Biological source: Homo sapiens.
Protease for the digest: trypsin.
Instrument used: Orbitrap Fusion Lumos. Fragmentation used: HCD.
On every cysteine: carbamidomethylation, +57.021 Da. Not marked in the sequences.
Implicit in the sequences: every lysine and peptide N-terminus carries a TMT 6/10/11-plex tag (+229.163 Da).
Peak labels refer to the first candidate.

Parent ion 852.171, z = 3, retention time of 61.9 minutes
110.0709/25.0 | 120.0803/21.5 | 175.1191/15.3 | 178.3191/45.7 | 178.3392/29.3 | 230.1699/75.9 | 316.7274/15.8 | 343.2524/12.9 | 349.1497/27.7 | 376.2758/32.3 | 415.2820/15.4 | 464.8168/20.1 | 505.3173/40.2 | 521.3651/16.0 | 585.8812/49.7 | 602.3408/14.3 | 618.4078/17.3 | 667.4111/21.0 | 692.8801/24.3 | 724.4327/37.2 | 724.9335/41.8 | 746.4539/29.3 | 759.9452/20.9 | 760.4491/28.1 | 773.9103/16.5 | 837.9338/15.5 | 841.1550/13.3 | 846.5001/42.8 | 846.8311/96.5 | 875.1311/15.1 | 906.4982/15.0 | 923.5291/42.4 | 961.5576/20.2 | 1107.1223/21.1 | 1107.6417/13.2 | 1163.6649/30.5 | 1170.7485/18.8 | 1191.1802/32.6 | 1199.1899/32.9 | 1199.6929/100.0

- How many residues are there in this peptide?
  A total of 16 residues.

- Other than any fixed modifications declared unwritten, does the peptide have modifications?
  No, there is none to report.

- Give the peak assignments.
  {"y1": 175.1191, "intact tag": 230.1699, "b1": 343.2524, "internal-YNA": 349.1497, "b3^2": 415.2820, "b4^2": 464.8168, "b5^2": 521.3651, "b6^2": 585.8812, "b7^2": 667.4111, "y10^2": 692.8801, "b8^2": 724.4327, "b8^2 13C": 724.9335, "b9^2": 759.9452, "b9^2 13C": 760.4491, "precursor-NH3^3": 846.5001, "precursor-NH3^3 13C": 846.8311, "y6-NH3": 906.4982, "y6": 923.5291, "y8": 1107.6417, "b6": 1170.7485}

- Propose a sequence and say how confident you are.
  LKEVLEYNAIGGKYNR
Probability correct: 99%

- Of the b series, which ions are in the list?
  b1, b3, b4, b5, b6, b7, b8 and b9.